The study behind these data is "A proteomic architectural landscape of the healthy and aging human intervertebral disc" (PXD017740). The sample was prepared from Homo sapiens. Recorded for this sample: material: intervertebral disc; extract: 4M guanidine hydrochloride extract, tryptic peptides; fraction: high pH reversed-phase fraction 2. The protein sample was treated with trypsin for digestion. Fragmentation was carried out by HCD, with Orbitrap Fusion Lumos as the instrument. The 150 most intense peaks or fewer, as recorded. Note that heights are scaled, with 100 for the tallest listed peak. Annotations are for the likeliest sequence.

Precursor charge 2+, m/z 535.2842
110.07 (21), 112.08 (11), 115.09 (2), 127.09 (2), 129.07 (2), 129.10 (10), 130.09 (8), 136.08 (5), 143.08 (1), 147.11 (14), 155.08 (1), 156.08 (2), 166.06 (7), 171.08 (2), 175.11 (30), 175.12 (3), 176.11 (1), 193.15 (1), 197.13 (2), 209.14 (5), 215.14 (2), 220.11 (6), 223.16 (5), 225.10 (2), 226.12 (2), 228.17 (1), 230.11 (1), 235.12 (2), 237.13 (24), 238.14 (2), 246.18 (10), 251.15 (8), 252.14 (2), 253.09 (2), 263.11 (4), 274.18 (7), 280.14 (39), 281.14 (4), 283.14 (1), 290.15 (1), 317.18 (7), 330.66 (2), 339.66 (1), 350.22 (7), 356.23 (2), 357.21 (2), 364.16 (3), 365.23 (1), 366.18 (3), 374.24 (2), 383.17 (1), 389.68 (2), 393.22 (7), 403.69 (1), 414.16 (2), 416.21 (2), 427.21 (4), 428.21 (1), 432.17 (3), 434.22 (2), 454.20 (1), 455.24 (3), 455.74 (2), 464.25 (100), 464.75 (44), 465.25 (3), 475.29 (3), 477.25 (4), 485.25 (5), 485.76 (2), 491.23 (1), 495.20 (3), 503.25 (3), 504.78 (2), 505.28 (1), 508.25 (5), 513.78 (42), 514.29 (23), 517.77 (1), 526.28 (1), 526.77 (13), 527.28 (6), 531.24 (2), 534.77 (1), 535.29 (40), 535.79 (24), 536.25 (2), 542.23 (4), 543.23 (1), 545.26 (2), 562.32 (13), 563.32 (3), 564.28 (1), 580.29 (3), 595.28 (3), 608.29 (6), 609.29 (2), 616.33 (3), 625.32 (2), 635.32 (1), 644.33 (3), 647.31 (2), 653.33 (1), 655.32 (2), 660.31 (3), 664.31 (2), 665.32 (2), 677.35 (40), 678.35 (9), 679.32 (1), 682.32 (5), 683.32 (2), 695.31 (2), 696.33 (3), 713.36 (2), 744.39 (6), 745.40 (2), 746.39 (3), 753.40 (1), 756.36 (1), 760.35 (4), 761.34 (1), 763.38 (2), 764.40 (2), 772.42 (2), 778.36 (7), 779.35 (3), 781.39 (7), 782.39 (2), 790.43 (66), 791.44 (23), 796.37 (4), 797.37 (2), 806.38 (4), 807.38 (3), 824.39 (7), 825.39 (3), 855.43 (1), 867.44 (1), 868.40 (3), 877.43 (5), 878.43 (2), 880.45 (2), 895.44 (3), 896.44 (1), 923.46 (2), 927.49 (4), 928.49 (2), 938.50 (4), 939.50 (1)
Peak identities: 147.11 (y1+), 246.18 (y2+), 374.24 (y3+), 475.29 (y4+), 562.32 (y5+), 677.35 (y6+), 790.43 (y7+), 927.49 (y8+), 464.25 (y8++), 143.08 (b1+), 280.14 (b2+), 393.22 (b3+), 508.25 (b4+), 595.28 (b5+), 696.33 (b6+), 824.39 (b7+), 923.46 (b8+), 129.10 (y1-H2O+), 130.09 (y1-NH3+), 228.17 (y2-H2O+), 356.23 (y3-H2O+), 357.21 (y3-NH3+), 772.42 (y7-H2O+), 455.24 (y8-H2O++), 455.74 (y8-NH3++), 339.66 (b6-H2O++), 806.38 (b7-H2O+), 403.69 (b7-H2O++), 115.09 (a1+), 252.14 (a2+), 365.23 (a3+), 526.28 (p-H2O++), 526.77 (p-NH3++), 535.29 (p++), 223.16 (internal HL-CO), 230.11 (internal TQ), 251.15 (internal HL), 366.18 (internal HLD), 416.21 (internal STQV), 432.17 (internal DSTQ), 110.07 (imm(H)), 281.14 (b2+ isotope), 464.75 (y8++ isotope), 465.25 (y8++ 2nd isotope), 527.28 (p-NH3++ isotope), 535.79 (p++ isotope), 563.32 (y5+ isotope), 678.35 (y6+ isotope), 791.44 (y7+ isotope), 825.39 (b7+ isotope), 928.49 (y8+ isotope)
Proposed peptide: (carb)-VHLDSTQVK - 85%
Modifications: carbamylation on the N-terminus; Elemental formula: C45H76N14O16; Bond coverage: 8 of 8; Taxon: Homo sapiens; Neutral mass: 1068.554 Da; Residues the ladder does not order: none